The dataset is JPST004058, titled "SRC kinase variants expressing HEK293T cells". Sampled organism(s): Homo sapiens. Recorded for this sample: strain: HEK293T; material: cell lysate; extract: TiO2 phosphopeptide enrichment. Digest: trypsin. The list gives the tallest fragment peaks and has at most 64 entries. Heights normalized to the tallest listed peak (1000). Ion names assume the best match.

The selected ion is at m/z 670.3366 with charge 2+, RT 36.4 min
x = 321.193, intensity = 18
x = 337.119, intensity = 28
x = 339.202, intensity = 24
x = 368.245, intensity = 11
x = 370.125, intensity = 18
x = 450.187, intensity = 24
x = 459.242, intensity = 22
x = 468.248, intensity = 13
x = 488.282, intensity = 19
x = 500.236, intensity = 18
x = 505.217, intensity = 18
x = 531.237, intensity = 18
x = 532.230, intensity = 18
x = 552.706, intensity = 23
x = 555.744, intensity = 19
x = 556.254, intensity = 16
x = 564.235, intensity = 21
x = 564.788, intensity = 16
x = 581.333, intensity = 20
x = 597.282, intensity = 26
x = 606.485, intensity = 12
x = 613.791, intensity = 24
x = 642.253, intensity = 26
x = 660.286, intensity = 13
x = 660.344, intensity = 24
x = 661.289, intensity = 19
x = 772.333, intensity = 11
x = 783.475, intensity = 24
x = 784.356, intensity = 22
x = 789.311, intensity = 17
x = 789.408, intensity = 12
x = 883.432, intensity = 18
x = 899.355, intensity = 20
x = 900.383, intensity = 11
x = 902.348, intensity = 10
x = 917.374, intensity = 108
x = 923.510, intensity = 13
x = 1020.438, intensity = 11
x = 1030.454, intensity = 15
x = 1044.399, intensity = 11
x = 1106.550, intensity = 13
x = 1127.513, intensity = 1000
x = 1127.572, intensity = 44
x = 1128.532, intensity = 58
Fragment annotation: 339.202 (PLQ internal), 450.187 (y6-H2O^2+), 500.236 (LQEE internal), 531.237 (y3), 555.744 (y8-NH3^2+), 613.791 (y9^2+), 642.253 (y4-H2O), 660.286 (y4), 789.311 (y5), 899.355 (y6-H2O), 917.374 (y6), 1030.454 (y7), 1127.513 (y8)
What it could be:
1) LVPLQEEIY[+79.9663]R	secure
Modified residues: phosphorylation on Y9
Elemental formula: C58H95N14O20P
Backbone bonds with an ion: 7 of 9
Source protein: DNA excision repair protein ERCC-6-like (ERCC6L, Q2NKX8)
Position in protein: 373-382
Measured neutral mass: 1338.659 Da